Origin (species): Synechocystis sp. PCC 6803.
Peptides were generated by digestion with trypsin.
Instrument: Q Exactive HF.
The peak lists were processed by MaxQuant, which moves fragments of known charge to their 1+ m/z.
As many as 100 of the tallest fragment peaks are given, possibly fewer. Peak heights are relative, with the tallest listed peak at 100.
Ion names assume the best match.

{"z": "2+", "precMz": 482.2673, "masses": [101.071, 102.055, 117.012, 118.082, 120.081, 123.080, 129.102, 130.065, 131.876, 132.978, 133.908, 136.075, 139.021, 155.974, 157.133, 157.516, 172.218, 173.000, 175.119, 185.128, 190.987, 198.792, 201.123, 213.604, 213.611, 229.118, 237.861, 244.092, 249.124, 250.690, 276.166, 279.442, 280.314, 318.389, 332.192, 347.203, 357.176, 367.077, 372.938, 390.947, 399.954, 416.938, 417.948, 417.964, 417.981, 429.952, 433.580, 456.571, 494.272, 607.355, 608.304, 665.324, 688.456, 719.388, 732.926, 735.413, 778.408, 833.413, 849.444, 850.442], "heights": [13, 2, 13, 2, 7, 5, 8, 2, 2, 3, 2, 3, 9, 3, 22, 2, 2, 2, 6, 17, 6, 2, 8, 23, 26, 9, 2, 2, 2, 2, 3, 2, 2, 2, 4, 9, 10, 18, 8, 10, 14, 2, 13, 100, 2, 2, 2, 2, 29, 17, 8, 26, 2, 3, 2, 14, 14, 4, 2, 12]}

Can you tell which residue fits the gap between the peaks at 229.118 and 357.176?
Peak-to-peak difference 128.058; matches glutamine (Q), residue mass 128.059.

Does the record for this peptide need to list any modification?
Modifications to report: none.

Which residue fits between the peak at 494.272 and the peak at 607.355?
With a residue mass of 113.084, leucine or isoleucine (L/I) matches the gap of 113.083.

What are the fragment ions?
101.071 = Imm-Q; 120.081 = Imm-F; 175.119 = y1; 201.123 = a2; 229.118 = b2; 276.166 = y2; 347.203 = y3; 357.176 = b3; 494.272 = y4; 607.355 = y5; 735.413 = y6; 833.413 = y7-NH3; 850.442 = y7

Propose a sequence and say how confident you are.
LDQLFATR [0.99]